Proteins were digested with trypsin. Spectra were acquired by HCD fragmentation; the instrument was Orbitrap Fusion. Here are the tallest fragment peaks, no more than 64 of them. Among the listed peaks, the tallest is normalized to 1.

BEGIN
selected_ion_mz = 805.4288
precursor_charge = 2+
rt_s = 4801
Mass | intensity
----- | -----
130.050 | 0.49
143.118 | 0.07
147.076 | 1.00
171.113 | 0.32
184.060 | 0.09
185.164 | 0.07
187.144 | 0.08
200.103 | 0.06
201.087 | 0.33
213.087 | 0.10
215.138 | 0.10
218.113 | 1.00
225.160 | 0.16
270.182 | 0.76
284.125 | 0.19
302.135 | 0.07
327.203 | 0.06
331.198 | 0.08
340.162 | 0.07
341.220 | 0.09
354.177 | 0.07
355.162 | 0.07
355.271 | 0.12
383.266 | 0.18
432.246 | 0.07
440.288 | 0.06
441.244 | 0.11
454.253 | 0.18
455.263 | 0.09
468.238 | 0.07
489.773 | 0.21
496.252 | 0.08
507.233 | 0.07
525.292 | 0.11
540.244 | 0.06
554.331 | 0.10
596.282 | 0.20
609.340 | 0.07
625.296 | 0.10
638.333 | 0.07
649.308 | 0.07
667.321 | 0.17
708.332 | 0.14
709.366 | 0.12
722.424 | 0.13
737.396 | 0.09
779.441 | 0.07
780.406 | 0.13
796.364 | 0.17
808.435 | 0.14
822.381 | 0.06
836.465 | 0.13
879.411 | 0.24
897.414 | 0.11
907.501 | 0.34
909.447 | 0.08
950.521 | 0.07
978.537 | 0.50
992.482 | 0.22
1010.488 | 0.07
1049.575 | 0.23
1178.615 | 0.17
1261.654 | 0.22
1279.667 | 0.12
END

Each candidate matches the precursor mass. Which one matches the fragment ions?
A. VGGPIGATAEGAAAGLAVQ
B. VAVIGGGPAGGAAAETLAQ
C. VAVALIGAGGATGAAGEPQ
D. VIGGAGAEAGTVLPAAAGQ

Answer: B
Matching the b and y ions to the spectrum gives 1 for A, 17 for B, 4 for C and 4 for D.

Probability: 99%
Ions assigned: 130.050 (y1-NH3) | 143.118 (a2) | 147.076 (y1) | 171.113 (b2) | 187.144 (internal-TL-CO) | 200.103 (y2-H2O) | 201.087 (y2-NH3) | 215.138 (internal-TL) | 218.113 (y2) | 270.182 (b3) | 284.125 (internal-AET-H2O) | 302.135 (internal-AET) | 327.203 (internal-VIGG) | 331.198 (y3) | 341.220 (internal-AVIG) | 354.177 (internal-PAGGA) | 355.271 (a4) | 383.266 (b4) | 432.246 (y4) | 440.288 (b5) | 554.331 (b7) | 722.424 (b9) | 779.441 (b10) | 836.465 (b11) | 907.501 (b12) | 978.537 (b13) | 1049.575 (b14) | 1178.615 (b15) | 1261.654 (b16-H2O) | 1279.667 (b16)